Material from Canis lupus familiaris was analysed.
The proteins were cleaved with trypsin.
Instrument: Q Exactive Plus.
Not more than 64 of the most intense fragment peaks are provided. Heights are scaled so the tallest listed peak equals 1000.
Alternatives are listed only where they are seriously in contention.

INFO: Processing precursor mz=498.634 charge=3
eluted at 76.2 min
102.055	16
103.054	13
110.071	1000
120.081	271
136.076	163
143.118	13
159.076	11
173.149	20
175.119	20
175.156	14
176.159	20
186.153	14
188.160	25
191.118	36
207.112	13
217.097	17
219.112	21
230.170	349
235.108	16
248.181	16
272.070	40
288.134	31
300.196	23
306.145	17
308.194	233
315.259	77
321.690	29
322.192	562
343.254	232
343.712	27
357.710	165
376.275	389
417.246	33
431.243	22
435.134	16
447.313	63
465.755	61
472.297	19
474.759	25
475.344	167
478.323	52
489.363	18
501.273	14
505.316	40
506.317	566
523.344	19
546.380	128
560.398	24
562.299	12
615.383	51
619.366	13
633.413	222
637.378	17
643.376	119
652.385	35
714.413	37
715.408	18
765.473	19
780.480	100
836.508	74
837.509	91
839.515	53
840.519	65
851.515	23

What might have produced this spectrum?
- (tmt)-LYHAFSAVK(tmt) (confidence 0.99)

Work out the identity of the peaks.
110.071: Imm-H, 120.081: Imm-F, 136.076: Imm-Y, 159.076: int. SA, 191.118: int. AF-CO, 207.112: int. FS-CO, 217.097: int. FS-H2O, 219.112: int. AF, 230.170: tag ion, 235.108: int. FS, 288.134: int. AFS-H2O, 306.145: int. AFS, 315.259: a1, 322.192: b3++, 343.254: b1, 357.710: b4++, 376.275: y1, 431.243: b5++, 465.755: b6-H2O++, 474.759: b6++, 475.344: y2, 478.323: a2, 501.273: b7-H2O++, 506.317: b2, 546.380: y3, 615.383: a3, 633.413: y4, 643.376: b3, 714.413: b4, 780.480: y5, 851.515: y6